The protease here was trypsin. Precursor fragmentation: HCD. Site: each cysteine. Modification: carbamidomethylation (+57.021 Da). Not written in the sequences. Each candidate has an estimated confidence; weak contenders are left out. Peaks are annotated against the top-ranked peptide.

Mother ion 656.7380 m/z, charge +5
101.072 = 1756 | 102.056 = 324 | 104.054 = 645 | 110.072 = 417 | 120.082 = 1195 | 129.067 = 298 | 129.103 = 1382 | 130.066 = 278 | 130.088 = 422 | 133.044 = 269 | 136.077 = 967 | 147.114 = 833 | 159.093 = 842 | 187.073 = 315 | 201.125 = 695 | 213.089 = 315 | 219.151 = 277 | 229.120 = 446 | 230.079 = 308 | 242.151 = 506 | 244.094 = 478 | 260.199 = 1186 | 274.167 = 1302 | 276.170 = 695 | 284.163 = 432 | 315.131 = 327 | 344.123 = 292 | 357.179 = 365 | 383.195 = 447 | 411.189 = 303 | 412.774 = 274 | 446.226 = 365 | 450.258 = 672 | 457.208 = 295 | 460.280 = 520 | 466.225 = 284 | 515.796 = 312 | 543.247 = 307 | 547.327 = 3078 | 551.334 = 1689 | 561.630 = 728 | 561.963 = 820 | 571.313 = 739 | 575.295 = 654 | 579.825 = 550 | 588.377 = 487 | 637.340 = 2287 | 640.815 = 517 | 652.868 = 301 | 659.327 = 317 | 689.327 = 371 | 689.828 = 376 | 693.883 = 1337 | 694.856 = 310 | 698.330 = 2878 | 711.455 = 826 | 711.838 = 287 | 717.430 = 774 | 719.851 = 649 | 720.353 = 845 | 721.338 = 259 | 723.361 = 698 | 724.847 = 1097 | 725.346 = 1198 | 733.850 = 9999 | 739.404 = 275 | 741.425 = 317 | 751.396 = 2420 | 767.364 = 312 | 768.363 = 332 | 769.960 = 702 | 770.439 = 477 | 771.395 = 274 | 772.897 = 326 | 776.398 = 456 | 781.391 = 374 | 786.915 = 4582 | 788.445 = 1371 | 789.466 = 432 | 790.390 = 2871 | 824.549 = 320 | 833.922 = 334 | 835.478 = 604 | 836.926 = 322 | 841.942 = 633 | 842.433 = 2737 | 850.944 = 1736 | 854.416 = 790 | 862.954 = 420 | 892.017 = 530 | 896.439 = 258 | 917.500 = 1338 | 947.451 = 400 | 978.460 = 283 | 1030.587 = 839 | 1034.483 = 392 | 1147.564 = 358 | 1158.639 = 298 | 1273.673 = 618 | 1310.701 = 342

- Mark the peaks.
  147.114	y1
260.199	y2
460.280	y4
588.377	y5
917.500	y8
1030.587	y9
515.796	y9(2+)
1158.639	y10
579.825	y10(2+)
1273.673	y11
637.340	y11(2+)
693.883	y12(2+)
751.396	y13(2+)
786.915	y14(2+)
850.944	y15(2+)
129.103	b2(2+)
575.295	b9(2+)
640.815	b10(2+)
698.330	b11(2+)
733.850	b12(2+)
790.390	b13(2+)
854.416	b14(2+)
947.451	b16(2+)
130.088	y1-NH3
770.439	y7-H2O
571.313	y10-NH3(2+)
841.942	y15-H2O(2+)
842.433	y15-NH3(2+)
689.327	b11-H2O(2+)
724.847	b12-H2O(2+)
781.391	b13-H2O(2+)
187.073	int(DA)
201.125	int(DI-CO)
229.120	int(DI)
242.151	int(LQ)
244.094	int(DQ)
315.131	int(QAD)
357.179	int(IDQ)
101.072	imm(Q)
102.056	imm(E)
104.054	imm(M)
120.082	imm(F)
689.828	b11-H2O(2+) isotope
725.346	b12-H2O(2+) isotope

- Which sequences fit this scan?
  KKEKEFEETMDALQADIDQLEAEKAELK (confident)